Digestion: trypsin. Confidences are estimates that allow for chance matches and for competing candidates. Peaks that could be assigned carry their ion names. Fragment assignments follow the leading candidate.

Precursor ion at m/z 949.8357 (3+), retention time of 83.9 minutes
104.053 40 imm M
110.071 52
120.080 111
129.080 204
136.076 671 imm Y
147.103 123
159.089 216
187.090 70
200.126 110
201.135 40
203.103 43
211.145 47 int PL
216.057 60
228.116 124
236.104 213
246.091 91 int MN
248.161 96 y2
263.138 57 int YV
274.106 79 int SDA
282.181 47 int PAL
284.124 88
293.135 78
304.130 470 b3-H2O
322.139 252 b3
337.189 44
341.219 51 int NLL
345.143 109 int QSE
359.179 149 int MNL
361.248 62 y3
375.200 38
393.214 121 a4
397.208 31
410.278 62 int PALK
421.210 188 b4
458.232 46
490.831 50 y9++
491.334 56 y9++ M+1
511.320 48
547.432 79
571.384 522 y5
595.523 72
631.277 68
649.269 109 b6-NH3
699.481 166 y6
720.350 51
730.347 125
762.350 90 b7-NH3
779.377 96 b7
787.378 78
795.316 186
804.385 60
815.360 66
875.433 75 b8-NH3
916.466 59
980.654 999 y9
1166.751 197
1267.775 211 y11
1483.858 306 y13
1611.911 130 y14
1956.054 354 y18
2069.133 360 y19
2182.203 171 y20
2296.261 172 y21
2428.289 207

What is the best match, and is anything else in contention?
{"GTYVMNLLSDAAQSETWPALKPLLTK": "almost certain"}

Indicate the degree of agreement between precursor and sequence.
The theoretical m/z is 949.8369, which gives an error of -1.2 ppm.

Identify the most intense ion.
Assignment for m/z 980.654: y9, i.e. the last 9 residues (PALKPLLTK), charge 1+.